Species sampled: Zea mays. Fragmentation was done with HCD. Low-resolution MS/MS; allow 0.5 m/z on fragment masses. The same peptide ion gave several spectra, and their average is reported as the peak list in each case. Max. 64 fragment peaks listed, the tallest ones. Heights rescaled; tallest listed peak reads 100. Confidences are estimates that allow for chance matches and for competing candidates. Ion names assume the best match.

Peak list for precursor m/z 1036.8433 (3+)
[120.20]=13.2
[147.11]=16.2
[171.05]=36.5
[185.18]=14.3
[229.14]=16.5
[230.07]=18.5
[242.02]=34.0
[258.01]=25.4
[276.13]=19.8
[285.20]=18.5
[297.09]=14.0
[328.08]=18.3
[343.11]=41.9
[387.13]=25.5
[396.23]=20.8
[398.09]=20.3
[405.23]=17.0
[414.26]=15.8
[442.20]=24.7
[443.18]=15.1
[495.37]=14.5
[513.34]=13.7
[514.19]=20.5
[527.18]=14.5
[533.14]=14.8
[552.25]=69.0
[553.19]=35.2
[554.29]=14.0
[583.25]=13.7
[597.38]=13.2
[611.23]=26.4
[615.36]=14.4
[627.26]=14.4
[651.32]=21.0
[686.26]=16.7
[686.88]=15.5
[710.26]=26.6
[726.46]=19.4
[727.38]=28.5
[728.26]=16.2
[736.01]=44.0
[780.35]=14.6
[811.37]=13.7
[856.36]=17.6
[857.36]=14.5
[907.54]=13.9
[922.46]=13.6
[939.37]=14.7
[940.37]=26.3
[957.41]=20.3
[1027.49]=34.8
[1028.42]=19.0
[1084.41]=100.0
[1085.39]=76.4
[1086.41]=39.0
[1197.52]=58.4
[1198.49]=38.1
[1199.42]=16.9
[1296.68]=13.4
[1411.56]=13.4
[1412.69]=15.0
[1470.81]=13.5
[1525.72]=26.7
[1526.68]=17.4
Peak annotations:
m/z 147.11: y1
m/z 276.13: y2
m/z 405.23: y3
m/z 552.25: y4
m/z 651.32: y5
m/z 780.35: y6
m/z 940.37: y7
m/z 1027.49: y8
m/z 514.19: y8^2
m/z 1084.41: y9
m/z 1197.52: y10
m/z 1296.68: y11
m/z 1411.56: y12
m/z 1525.72: y13
m/z 171.05: b2
m/z 242.02: b3
m/z 414.26: b5
m/z 856.36: b10
m/z 957.41: b11
m/z 686.26: b15^2
m/z 1470.81: b16
m/z 736.01: b16^2
m/z 387.13: y3-H2O
m/z 922.46: y7-H2O
m/z 396.23: b5-H2O
m/z 611.23: b8-H2O
m/z 710.26: b9-H2O
m/z 939.37: b11-H2O
m/z 285.20: a4
m/z 120.20: Imm-F
m/z 1028.42: y8+i
m/z 1085.39: y9+i
m/z 1198.49: y10+i
m/z 1526.68: y13+i
Peptide: VAAATGGTVQTSVNNVINDVLGSC(+57.02)EVFEEK
Estimated confidence: 99%
Modified residues: carbamidomethylation on C24; Elemental formula: C131H214N36O49S; Monoisotopic mass: 3107.5081 Da; Explained intensity: 63%; Backbone bonds with an ion: 20 of 29